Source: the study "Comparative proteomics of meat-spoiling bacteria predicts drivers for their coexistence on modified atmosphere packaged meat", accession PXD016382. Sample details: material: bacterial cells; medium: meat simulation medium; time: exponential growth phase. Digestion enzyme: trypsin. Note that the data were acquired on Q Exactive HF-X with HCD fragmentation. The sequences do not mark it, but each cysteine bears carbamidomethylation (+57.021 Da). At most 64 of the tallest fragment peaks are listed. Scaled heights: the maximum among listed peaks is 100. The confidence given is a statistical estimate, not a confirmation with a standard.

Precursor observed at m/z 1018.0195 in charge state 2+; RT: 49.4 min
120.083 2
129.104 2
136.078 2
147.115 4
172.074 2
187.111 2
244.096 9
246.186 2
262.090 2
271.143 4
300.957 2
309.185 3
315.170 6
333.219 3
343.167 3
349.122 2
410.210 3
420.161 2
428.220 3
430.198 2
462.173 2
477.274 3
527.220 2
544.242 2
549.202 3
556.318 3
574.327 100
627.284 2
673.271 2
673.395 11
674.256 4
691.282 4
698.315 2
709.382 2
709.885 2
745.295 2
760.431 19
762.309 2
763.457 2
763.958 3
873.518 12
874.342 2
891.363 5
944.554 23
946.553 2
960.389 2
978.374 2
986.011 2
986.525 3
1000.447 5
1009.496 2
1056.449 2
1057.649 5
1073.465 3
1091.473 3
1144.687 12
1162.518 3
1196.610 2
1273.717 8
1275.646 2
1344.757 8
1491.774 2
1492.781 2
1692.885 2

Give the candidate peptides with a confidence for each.
1. AGDVSNM[Oxidation]AESIALSVPGSSVK, 0.99

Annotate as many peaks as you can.
574.327 → y6
944.554 → y10
760.431 → y8
873.518 → y9
1144.687 → y12
673.395 → y7
244.096 → b3
1344.757 → y14
1273.717 → y13
315.170 → a4
1057.649 → y11
891.363 → b9
691.282 → b7
674.256 → b7-NH3
147.115 → y1
1162.518 → b12
428.220 → int(PGSSV)
1073.465 → b11-H2O
556.318 → y6-H2O
477.274 → y5
333.219 → y3
343.167 → b4
1091.473 → b11
762.309 → b8
1692.885 → y17
1009.496 → prec-NH3^2+
745.295 → b8-NH3
129.104 → y1-H2O
627.284 → b7-CH4SO
960.389 → b10-H2O
430.198 → b5
544.242 → b6
527.220 → b6-NH3
673.271 → b7-H2O
874.342 → b9-NH3
462.173 → int(NM[Oxidation]AE)
1492.781 → y15 isotope
246.186 → y2
349.122 → int(SNM[Oxidation])
262.090 → int(NM[Oxidation])
420.161 → int(SNM[Oxidation]A)
187.111 → int(VS)
698.315 → b8-CH4SO
1491.774 → y15

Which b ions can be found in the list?
b3, b4, b5, b6, b7, b8, b9, b11 and b12.

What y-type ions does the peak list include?
y1, y2, y3, y5, y6, y7, y8, y9, y10, y11, y12, y13, y14, y15 and y17.